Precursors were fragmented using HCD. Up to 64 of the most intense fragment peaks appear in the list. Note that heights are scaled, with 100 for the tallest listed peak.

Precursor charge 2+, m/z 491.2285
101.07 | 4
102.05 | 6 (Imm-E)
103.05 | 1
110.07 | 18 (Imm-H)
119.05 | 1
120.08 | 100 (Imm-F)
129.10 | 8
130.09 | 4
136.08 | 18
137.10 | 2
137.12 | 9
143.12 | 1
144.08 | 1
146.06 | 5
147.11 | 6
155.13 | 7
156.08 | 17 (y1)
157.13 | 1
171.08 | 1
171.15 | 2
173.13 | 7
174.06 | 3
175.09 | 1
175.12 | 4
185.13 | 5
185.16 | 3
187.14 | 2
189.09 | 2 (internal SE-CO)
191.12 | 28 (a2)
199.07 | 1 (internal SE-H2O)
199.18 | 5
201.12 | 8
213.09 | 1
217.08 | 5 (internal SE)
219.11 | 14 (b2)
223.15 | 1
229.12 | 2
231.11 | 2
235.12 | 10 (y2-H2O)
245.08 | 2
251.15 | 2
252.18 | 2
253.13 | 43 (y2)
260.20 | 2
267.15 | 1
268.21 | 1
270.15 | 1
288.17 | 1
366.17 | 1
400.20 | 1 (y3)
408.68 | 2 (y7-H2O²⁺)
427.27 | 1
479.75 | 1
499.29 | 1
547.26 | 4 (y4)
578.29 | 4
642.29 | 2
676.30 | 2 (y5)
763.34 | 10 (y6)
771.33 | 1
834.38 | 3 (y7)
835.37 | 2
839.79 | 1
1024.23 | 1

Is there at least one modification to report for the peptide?
None.

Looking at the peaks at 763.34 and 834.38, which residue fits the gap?
With a residue mass of 71.04, alanine (A) matches the gap of 71.04.

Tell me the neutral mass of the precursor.
(m/z − 1.00728) × 2 = 980.442 Da.

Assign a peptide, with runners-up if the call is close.
FASEFFPH, near certain

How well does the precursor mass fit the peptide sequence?
We calculate m/z 491.2269, so the error is +3.3 ppm.

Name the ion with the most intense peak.
The peak at m/z 120.08 belongs to Imm-F, i.e. the immonium ion of phenylalanine.